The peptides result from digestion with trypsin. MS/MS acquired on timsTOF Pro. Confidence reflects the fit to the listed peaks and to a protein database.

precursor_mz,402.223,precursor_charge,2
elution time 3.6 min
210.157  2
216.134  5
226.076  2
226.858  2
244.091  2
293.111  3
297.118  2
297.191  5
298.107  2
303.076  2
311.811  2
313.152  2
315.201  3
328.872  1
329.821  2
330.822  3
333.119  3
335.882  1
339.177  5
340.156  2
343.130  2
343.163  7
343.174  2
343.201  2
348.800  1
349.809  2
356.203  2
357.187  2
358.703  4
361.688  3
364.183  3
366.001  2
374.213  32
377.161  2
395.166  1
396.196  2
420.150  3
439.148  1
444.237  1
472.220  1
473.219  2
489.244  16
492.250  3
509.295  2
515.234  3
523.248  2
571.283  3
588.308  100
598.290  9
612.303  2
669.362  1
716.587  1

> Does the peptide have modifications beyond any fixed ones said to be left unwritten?
The answer is no.

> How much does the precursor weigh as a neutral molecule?
The calculation (m/z − 1.00728) × 2 returns 802.431 Da.

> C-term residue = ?
Arginine [R].

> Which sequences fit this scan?
  SKVDQAR (prob. 99%)

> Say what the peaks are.
| m/z | ion |
|---|---|
| 374.21 | y3 |
| 489.24 | y4 |
| 588.31 | y5 |
| 358.70 | y6^2 |
| 216.13 | b2 |
| 315.20 | b3 |
| 356.20 | y3-H2O |
| 357.19 | y3-NH3 |
| 472.22 | y4-NH3 |
| 571.28 | y5-NH3 |
| 297.19 | b3-H2O |
| 612.30 | b6-NH3 |
| 244.09 | DQ internal |
| 343.16 | VDQ internal |